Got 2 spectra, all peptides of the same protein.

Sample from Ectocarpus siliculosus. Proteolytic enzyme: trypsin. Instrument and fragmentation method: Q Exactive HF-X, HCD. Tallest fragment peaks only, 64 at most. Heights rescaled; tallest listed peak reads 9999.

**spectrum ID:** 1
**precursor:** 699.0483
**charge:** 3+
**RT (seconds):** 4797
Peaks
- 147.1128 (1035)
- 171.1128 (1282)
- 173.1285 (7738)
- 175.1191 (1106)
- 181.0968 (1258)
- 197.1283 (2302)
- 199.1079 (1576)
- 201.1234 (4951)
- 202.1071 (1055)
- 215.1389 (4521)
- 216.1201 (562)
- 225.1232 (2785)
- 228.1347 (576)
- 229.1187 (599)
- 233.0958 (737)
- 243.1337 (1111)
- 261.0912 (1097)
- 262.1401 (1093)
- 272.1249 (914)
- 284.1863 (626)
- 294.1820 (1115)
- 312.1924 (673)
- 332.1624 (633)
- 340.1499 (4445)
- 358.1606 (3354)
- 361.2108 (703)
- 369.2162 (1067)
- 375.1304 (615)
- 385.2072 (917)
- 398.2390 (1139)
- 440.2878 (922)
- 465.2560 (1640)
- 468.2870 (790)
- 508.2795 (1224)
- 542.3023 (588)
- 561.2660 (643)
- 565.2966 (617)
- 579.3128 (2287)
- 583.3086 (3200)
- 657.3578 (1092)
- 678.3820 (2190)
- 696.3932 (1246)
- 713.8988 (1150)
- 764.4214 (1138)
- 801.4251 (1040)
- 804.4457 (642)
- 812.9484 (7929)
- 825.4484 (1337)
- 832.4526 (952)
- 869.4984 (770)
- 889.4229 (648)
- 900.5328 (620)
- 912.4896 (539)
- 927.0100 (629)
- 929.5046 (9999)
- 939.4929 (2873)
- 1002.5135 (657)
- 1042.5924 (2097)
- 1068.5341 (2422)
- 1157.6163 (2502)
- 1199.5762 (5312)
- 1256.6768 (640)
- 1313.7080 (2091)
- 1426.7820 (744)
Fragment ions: {"147.1128": "y1 +K", "832.4526": "y7", "929.5046": "y8 +P", "465.2560": "y8 2+", "1042.5924": "y9 +I", "1157.6163": "y10 +D", "579.3128": "y10 2+", "1256.6768": "y11 +V", "1313.7080": "y12 +G", "657.3578": "y12 2+", "1426.7820": "y13 +L", "713.8988": "y13 2+", "764.4214": "y14 2+ +T", "812.9484": "y15 2+ +P", "869.4984": "y16 2+ +L", "927.0100": "y17 2+ +D", "243.1337": "b2 +EL", "358.1606": "b3 +D", "225.1232": "b2-H2O", "340.1499": "b3-H2O", "215.1389": "a2", "171.1128": "int(LG)", "181.0968": "int(PT-H2O)", "199.1079": "int(PT)", "201.1234": "int(LD-CO)", "229.1187": "int(LD)", "272.1249": "int(GVD)", "294.1820": "int(LPT-H2O)", "312.1924": "int(LPT)", "369.2162": "int(PTLG)", "385.2072": "int(LGVD)", "583.3086": "int(PTLGVD)"}
Proposed sequence: ELDLPTLGVDIPSAERLEK
Confidence: near certain, 99%
Also possible: none found

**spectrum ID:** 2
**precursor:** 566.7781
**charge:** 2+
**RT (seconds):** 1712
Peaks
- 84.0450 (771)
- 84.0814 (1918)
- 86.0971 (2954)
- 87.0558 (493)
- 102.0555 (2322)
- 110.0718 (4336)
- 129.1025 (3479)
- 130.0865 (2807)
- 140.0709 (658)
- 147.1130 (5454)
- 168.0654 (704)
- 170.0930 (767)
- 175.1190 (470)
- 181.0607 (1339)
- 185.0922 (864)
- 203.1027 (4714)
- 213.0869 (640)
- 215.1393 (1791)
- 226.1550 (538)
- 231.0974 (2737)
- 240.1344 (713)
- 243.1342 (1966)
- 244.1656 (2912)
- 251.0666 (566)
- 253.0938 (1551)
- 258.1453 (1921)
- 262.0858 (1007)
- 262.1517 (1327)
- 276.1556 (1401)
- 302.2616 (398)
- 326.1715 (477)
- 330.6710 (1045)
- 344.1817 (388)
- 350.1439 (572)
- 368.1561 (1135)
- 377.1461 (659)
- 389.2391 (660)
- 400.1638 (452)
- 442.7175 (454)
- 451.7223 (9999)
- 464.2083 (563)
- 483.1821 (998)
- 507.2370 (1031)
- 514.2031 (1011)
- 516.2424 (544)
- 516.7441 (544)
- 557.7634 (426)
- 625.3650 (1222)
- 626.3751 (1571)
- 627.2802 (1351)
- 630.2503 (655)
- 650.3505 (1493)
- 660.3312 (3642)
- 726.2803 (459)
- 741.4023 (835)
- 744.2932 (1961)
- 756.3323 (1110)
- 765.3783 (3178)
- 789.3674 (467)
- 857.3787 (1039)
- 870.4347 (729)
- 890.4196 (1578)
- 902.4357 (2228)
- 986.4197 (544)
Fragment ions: {"175.1190": "y1 +R", "262.1517": "y2 +S", "464.2083": "y4 +SD", "660.3312": "y6 +PV", "330.6710": "y6 2+", "789.3674": "y7 +E", "890.4196": "y8 +T", "243.1342": "b2 +LE", "344.1817": "b3 +T", "326.1715": "b3-H2O", "215.1393": "a2", "557.7634": "precursor-H2O 2+", "84.0450": "imm(E-H2O)", "86.0971": "imm(L/I)", "102.0555": "imm(E)"}
Proposed sequence: LETEPVSDSR
Confidence: near certain, 99%
Also possible: none found

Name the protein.
Plastid lipid associated protein (Esi_0116_0066, D8LDC7).

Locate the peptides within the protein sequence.
LETEPVSDSR (266-275), ELDLPTLGVDIPSAERLEK (294-312).

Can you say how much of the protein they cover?
Sequence coverage: 29/453 residues, 6%.